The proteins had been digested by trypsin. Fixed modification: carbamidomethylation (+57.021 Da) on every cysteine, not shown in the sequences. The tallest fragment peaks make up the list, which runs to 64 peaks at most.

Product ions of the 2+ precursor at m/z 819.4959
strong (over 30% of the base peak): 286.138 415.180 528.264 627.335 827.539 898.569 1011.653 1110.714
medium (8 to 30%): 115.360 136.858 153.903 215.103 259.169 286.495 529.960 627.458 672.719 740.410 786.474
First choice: (fo)-SVAELVLAEAILLLR
Estimated confidence: good
Modifications: formylation on the N-terminus; Formula: C75H132N18O22; Monoisotopic mass: 1636.9764 Da; Error: +0.5 ppm; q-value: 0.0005; Measured neutral mass: 1636.977 Da
Explained peaks: b2 = 215.103 | b3 = 286.138 | b4 = 415.180 | b5 = 528.264 | b6 = 627.335 | y5 = 627.458 | b7 = 740.410 | y7 = 827.539 | y8 = 898.569 | y9 = 1011.653 | y10 = 1110.714